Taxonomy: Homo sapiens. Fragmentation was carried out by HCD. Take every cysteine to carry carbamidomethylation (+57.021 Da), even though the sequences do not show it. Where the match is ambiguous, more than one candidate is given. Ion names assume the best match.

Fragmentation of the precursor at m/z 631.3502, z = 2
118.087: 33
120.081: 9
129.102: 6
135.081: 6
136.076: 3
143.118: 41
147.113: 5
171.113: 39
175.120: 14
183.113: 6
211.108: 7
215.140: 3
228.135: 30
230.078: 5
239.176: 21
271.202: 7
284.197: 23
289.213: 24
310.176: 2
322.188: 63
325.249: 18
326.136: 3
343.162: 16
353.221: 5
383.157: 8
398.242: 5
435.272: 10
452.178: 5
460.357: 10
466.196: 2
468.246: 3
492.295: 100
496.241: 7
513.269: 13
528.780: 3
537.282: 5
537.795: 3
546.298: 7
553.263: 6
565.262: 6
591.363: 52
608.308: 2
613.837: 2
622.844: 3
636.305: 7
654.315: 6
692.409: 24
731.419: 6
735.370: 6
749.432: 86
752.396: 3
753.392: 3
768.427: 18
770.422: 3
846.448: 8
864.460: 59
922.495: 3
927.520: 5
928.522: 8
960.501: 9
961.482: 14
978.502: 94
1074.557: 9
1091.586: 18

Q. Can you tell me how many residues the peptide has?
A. The peptide has 12 residues.

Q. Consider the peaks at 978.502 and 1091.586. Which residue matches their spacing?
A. It works out to 113.084, which fits leucine or isoleucine (L/I) (residue mass 113.084).

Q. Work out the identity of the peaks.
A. 120.081 imm(F), 143.118 a2, 171.113 b2, 175.120 y1, 228.135 internal LN, 230.078 internal ND, 284.197 b3, 322.188 y2, 343.162 internal LND, 398.242 b4, 435.272 y3, 492.295 y4, 496.241 b5-NH3, 513.269 b5, 546.298 y10^2, 553.263 b6-NH3, 591.363 y5, 622.844 precursor-NH3^2, 654.315 b7-NH3, 692.409 y6, 731.419 y7-H2O, 749.432 y7, 752.396 b8-H2O, 846.448 y8-H2O, 864.460 y8, 922.495 b10-H2O, 960.501 y9-H2O, 961.482 y9-NH3, 978.502 y9, 1074.557 y10-NH3, 1091.586 y10

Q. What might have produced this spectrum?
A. GLLNDGTVGIFR (0.99)